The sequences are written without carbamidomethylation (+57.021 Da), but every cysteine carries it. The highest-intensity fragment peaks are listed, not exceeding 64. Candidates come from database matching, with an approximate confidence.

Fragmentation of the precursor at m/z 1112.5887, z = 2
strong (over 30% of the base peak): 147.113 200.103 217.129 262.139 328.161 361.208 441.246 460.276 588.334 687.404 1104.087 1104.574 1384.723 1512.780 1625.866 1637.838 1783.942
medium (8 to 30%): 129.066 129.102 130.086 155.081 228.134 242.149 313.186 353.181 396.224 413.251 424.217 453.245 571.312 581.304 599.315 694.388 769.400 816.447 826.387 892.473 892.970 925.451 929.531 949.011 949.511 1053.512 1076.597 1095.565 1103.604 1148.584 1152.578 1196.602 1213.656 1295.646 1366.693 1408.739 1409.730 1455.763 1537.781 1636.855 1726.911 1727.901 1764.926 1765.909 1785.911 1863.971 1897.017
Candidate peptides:
- GAAQLGTLGAGNHFLEVQVVDK (firm, 99%)
Modified residues: none; Chemical formula: C98H158N28O31; Matched intensity: 79%; Backbone bonds with an ion: 19 of 21; Measured neutral mass: 2223.163 Da
Interpreted peaks: 1512.780 = y14+, 200.103 = b3+, 262.139 = y2+, 361.208 = y3+, 1783.942 = y17+, 328.161 = b4+, 1384.723 = y12+, 460.276 = y4+, 1104.087 = precursor-NH3++, 588.334 = y5+, 147.113 = y1+, 1625.866 = y15+, 687.404 = y6+, 441.246 = b5+, 949.511 = y18++ M+1, 1636.855 = b17+, 1765.909 = y17-H2O+, 1076.597 = y9+, 581.304 = b7-H2O+, 694.388 = b8-H2O+, 1537.781 = b16+, 892.970 = y17++ M+1, 816.447 = y7+, 1213.656 = y10+, 929.531 = y8+, 1455.763 = y13+, 413.251 = a5+, 949.011 = y18++, 1727.901 = y16+ M+1, 129.102 = y1-H2O+, 892.473 = y17++, 571.312 = y5-NH3+, 599.315 = b7+, 1897.017 = y18+, 1408.739 = b15+, 1409.730 = b15+ M+1, 424.217 = b5-NH3+, 129.066 = b2+, 228.134 = VQ internal, 1726.911 = y16+, 1295.646 = b14+, 1148.584 = b13+, 130.086 = y1-NH3+, 1863.971 = b19+, 313.186 = AQL internal, 242.149 = QL internal

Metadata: Recorded for this sample: organism: Metallosphaera javensis; material: whole cells; treatment: none (host monoculture). enzyme=trypsin. Recorded with HCD fragmentation (instrument: Orbitrap Exploris 480).